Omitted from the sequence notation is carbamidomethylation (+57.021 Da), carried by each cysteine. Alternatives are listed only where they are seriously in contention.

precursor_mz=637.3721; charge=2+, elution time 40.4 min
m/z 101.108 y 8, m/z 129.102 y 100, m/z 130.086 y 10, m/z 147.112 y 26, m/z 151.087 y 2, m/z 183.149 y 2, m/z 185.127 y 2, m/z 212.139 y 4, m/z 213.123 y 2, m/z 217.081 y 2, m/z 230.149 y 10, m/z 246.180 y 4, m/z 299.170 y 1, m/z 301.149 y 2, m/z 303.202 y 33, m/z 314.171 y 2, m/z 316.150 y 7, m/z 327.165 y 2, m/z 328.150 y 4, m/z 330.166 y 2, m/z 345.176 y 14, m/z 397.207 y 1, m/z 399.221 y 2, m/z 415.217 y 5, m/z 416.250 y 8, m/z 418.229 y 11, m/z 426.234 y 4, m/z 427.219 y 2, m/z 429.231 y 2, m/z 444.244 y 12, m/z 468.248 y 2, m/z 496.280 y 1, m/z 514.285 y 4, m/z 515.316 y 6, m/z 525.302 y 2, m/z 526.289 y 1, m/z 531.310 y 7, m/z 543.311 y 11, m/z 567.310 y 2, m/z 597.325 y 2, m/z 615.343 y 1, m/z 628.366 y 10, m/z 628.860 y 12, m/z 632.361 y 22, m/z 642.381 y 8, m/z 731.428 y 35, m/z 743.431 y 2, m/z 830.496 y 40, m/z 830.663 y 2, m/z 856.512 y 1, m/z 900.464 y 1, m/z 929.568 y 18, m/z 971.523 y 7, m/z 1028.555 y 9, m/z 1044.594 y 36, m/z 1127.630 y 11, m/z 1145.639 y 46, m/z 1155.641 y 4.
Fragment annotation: 147.112 is y1 +K, 246.180 is y2 +V, 303.202 is y3 +G, 418.229 is y4 +D, 531.310 is y5 +I, 632.361 is y6 +T, 731.428 is y7 +V, 830.496 is y8 +V, 929.568 is y9 +V, 1044.594 is y10 +D, 1145.639 is y11 +T, 230.149 is b2 +KT, 345.176 is b3 +D, 444.244 is b4 +V, 543.311 is b5 +V, 642.381 is b6 +V, 743.431 is b7 +T, 856.512 is b8 +I, 1028.555 is b10 +DG, 1127.630 is b11 +V, 129.102 is y1-H2O, 130.086 is y1-NH3, 514.285 is y5-NH3, 212.139 is b2-H2O, 213.123 is b2-NH3, 327.165 is b3-H2O, 328.150 is b3-NH3, 426.234 is b4-H2O, 427.219 is b4-NH3, 525.302 is b5-H2O, 526.289 is b5-NH3, 101.108 is a1, 416.250 is a4, 515.316 is a5, 628.366 is prec-H2O²⁺, 628.860 is prec-NH3²⁺, 217.081 is internal-TD, 314.171 is internal-DVV, 316.150 is internal-TDV, 330.166 is internal-TID, 415.217 is internal-TDVV, 429.231 is internal-VTID
Peptide call: KTDVVVTIDGVK
Estimated probability: 99%
Modifications: none
Theoretical neutral mass: 1272.7289 Da
Error: +0.6 ppm
Source protein: Apolipophorins (100120378, A0A7M7G5E8)
Residues: 1861-1872
Taxon: Nasonia vitripennis
Stretches of unproven order: none

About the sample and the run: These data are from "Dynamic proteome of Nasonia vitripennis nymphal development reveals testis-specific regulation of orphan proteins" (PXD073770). The origin of the sample is Nasonia vitripennis. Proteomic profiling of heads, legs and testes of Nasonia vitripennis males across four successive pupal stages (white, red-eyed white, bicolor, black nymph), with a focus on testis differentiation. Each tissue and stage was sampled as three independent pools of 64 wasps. enzyme=trypsin. Acquired on Q Exactive HF.